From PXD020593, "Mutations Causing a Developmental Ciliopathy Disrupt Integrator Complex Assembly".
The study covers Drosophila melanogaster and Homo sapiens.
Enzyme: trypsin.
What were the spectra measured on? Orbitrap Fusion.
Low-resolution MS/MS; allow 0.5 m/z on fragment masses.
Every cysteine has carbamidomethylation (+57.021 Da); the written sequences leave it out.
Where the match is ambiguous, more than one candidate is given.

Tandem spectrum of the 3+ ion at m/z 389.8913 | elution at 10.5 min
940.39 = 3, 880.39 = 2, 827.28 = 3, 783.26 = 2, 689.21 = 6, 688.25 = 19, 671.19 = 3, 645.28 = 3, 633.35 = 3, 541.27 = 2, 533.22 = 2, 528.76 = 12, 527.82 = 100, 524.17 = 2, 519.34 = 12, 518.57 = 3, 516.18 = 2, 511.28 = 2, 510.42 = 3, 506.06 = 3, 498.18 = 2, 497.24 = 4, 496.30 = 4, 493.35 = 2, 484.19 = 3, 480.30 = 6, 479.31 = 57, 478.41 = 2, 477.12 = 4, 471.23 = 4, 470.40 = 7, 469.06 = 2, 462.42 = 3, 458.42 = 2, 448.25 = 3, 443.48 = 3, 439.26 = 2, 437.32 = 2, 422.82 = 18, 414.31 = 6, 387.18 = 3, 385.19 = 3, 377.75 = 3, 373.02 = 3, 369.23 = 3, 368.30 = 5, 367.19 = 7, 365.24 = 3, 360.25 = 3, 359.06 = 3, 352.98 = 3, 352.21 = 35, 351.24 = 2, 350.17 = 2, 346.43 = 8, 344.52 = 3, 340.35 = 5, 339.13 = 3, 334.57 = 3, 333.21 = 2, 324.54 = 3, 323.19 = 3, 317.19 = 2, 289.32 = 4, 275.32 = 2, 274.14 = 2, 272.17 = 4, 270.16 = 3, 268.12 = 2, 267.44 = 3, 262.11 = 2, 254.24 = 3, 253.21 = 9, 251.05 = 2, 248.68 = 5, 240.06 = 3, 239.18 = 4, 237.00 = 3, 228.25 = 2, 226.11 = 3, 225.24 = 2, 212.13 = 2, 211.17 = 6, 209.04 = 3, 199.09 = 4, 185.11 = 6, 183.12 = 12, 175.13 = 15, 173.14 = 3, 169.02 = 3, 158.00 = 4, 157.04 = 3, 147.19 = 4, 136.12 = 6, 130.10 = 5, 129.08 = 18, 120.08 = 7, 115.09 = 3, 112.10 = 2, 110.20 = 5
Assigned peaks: y9++ 527.82 | y8++ 479.31 | y9+++ 352.21 | y6 688.25 | y7++ 422.82 | y1 175.13 | a2 183.12 | y6 13C 689.21 | b2 211.17
Suggested sequence: IPIRPNSTNR (99%)
Modified residues: none; Precursor error: +0.1 ppm; Explained intensity: 44%; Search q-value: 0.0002; Taxon: Drosophila melanogaster